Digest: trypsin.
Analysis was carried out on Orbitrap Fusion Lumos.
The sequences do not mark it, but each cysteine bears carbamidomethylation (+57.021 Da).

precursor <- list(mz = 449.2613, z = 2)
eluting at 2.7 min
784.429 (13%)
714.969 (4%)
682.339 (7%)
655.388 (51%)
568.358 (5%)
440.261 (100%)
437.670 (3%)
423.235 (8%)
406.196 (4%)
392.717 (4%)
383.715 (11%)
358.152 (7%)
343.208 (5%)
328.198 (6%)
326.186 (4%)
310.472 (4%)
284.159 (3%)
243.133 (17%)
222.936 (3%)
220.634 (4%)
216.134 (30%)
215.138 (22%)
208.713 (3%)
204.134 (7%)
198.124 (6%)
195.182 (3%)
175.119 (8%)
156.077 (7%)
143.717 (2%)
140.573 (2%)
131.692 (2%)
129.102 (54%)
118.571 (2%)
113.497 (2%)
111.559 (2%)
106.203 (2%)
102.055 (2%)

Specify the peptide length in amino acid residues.
8 residues.

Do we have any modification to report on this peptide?
Negative.

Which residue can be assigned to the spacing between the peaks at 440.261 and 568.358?
The gap equals 128.097 and corresponds to lysine (K), which has a residue mass of 128.095.

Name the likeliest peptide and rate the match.
1. LESKPPAR [99%]

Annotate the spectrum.
ion	m/z
y4+	440.261
y6+	655.388
int(SK)	216.134
a2+	215.138
b2+	243.133
y7+	784.429
y7-H2O++	383.715
y1+	175.119
y4-NH3+	423.235
y6++	328.198
int(SK-H2O)	198.124
y5+	568.358
y3+	343.208
y7++	392.717
y4++	220.634
imm. E	102.055

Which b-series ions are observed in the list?
b2.

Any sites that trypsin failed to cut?
No site was missed.